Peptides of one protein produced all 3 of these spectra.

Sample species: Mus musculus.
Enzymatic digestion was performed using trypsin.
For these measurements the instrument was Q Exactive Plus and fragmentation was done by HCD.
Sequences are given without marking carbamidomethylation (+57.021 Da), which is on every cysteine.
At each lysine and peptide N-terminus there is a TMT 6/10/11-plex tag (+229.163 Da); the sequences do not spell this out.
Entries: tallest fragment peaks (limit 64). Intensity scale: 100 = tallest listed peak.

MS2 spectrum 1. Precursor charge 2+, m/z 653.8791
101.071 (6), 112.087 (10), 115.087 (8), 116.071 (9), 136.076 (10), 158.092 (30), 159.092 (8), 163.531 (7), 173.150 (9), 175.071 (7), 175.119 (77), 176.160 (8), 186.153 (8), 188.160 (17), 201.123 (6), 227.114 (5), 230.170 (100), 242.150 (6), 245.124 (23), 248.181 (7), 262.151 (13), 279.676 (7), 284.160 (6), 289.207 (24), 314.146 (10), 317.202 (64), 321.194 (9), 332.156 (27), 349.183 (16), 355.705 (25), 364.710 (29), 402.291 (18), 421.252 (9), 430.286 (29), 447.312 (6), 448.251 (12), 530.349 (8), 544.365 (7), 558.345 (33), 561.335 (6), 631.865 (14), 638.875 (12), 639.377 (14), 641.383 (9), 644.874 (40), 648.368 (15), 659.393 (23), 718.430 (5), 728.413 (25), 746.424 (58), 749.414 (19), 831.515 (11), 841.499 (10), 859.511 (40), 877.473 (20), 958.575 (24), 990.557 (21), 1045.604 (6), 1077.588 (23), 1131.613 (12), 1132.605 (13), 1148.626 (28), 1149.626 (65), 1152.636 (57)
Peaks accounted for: y1 175.119 | y2 262.151 | y3 349.183 | y4 448.251 | y5 561.335 | y6 648.368 | y7 749.414 | y8 877.473 | y9 990.557 | b1 317.202 | b2 430.286 | b3 558.345 | b4 659.393 | b5 746.424 | b6 859.511 | b7 958.575 | b8 1045.604 | y1-NH3 158.092 | y2-NH3 245.124 | y3-NH3 332.156 | b4-H2O 641.383 | b5-H2O 728.413 | b6-H2O 841.499 | a1 289.207 | a2 402.291 | a3 530.349 | a5 718.430 | a6 831.515 | p-H2O^2 644.874 | internal-SS 175.071 | internal-SL 201.123 | internal-LQ 242.150 | Imm-Q 101.071 | Imm-R-NH3 112.087 | tag ion 230.170
What it could be:
* SLQTSLVSSR - almost certain

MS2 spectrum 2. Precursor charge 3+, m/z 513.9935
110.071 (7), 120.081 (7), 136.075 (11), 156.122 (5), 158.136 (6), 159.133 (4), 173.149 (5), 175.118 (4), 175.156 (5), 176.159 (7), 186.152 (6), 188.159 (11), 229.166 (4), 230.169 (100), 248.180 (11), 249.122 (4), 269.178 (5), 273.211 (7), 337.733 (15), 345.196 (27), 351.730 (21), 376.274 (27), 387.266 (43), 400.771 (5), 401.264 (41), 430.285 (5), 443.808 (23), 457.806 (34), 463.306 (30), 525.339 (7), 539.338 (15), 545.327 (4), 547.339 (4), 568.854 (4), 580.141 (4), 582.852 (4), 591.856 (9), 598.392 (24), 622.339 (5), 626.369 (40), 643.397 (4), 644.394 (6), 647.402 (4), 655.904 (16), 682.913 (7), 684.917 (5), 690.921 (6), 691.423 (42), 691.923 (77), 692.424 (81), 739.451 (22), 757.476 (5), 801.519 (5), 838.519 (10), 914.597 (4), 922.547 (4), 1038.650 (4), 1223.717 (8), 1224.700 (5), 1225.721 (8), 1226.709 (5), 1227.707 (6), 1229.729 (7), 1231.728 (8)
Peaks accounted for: y1 376.274 | y2 463.306 | y3 626.369 | y4 739.451 | y5 838.519 | y6^2 598.392 | b1 345.196 | b2^2 351.730 | b3 801.519 | b3^2 401.264 | b4 914.597 | b4^2 457.806 | b5^2 539.338 | b6^2 582.852 | Imm-Y 136.075 | tag ion 230.169
What it could be:
* DKVIYSK - almost certain

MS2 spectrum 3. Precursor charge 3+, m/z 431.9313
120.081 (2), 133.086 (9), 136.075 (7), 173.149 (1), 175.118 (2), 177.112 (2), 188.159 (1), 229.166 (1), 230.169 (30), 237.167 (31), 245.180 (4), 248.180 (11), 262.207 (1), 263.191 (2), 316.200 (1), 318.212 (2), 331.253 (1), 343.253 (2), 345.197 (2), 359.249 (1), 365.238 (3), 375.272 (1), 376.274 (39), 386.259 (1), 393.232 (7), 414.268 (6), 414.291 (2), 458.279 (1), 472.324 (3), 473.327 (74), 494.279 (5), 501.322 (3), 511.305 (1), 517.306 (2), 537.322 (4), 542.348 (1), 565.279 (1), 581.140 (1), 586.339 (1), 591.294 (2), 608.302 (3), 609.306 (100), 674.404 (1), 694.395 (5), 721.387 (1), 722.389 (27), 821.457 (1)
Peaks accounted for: y1 376.274 | y2 473.327 | y2^2 237.167 | y4^3 229.166 | b1 393.232 | b2 494.279 | b3 609.306 | b4 722.389 | b5 821.457 | y1-NH3 359.249 | b3-H2O 591.294 | a1 365.238 | a4 694.395 | Imm-Y 136.075 | tag ion 230.169
What it could be:
* YTDLVPK - almost certain

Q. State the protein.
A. SNW domain-containing protein 1 (Snw1, Q9CSN1).

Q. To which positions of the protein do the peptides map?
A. SLQTSLVSSR (29-38), DKVIYSK (109-115), YTDLVPK (116-122).

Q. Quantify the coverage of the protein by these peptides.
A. 24 of 536 residues, which is 4%.